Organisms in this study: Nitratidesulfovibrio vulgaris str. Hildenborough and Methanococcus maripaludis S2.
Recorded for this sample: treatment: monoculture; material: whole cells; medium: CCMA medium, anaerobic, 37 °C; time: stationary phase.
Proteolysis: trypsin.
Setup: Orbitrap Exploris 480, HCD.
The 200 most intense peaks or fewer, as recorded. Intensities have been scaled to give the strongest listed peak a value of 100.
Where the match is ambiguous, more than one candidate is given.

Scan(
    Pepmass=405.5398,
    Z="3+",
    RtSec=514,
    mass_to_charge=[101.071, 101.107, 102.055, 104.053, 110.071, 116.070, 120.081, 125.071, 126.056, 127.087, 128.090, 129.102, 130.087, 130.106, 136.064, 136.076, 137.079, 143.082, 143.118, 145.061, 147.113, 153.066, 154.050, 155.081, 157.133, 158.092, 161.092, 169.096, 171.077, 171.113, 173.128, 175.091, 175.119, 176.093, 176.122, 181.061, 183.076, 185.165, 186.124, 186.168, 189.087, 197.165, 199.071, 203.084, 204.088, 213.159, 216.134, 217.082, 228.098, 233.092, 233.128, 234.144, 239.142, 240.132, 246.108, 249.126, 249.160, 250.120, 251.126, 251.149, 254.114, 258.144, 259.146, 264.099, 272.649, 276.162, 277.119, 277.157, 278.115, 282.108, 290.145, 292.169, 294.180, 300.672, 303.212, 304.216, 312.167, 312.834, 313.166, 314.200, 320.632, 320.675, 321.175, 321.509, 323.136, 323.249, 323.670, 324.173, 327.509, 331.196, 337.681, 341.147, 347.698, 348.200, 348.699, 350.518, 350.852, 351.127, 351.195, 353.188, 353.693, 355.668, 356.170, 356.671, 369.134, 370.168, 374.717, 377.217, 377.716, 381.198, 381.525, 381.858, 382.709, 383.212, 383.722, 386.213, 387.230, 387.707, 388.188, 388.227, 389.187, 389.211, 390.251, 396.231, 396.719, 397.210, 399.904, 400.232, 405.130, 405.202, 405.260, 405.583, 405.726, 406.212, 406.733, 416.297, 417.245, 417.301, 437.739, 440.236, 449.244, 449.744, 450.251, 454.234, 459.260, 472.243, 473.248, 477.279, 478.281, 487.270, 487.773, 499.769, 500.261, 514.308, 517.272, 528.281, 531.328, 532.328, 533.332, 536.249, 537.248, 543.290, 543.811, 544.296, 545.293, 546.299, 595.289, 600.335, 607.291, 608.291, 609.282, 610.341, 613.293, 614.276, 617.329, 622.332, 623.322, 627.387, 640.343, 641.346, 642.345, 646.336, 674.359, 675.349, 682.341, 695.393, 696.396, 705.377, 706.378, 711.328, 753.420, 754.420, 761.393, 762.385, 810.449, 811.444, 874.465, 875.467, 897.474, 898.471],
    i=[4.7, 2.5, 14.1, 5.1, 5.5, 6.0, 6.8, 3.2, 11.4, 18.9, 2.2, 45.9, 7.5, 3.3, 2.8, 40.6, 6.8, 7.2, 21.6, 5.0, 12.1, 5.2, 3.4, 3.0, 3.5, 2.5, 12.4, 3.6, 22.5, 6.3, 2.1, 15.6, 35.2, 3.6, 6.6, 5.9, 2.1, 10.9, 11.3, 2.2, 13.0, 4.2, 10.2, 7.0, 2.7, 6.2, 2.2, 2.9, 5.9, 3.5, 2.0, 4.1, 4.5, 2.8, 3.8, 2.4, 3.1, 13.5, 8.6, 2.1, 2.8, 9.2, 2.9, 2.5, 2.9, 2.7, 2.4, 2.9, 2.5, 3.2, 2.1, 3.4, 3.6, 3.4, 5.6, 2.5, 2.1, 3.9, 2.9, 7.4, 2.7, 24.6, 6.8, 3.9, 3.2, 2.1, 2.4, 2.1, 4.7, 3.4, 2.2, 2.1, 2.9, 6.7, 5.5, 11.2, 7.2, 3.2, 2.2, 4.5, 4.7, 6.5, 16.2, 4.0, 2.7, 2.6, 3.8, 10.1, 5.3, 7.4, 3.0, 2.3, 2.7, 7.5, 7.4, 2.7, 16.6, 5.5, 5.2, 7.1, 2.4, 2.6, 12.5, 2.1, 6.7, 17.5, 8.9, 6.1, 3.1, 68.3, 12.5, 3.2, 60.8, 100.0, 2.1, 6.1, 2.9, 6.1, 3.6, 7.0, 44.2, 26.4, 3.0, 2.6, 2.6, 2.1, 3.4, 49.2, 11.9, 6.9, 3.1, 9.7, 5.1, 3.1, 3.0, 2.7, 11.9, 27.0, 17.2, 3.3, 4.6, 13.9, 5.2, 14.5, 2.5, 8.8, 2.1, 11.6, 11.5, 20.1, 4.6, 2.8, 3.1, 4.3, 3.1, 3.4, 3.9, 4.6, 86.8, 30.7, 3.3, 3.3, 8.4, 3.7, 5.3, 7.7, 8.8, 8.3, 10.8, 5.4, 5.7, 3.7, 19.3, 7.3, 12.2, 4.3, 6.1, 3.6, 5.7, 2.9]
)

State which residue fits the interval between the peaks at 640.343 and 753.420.
Gap of 113.077 observed, consistent with residue mass 113.084 for leucine or isoleucine (L/I).

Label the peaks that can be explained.
y1 175.119, y2 303.212, y3 390.251, y4 477.279, y4^2 239.142, y5 640.343, y5^2 320.675, y6 753.420, y6^2 377.217, y7 810.449, y8 897.474, y8^2 449.244, y9^2 499.769, b2 217.082, y1-NH3 158.092, y5-H2O 622.332, y5-NH3 623.322, y7-H2O^2 396.719, y7-NH3^2 397.210, y8-H2O^2 440.236, b2-H2O 199.071, a1 102.055, a2 189.087, TSG-H2O internal 228.098, SGI-H2O internal 240.132, TSG internal 246.108, SGI internal 258.144, imm. K 101.107, imm. Y 136.076, imm. Y isotope 137.079, y1 isotope 176.122, SGI internal isotope 259.146, y2 isotope 304.216, y5^2 isotope 321.175, y6^2 isotope 377.716, y8^2 isotope 449.744, y4 isotope 478.281, y5 isotope 641.346, y5 2nd isotope 642.345, y6 isotope 754.420, y8 isotope 898.471

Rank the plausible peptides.
ESTSGIYSSKR (firm, 99%)

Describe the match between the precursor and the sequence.
Calculated m/z: 405.5386; error: +3.0 ppm.

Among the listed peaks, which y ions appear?
y1, y2, y3, y4, y5, y6, y7, y8 and y9.

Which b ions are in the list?
b2.

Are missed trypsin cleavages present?
1 left uncut: after K10.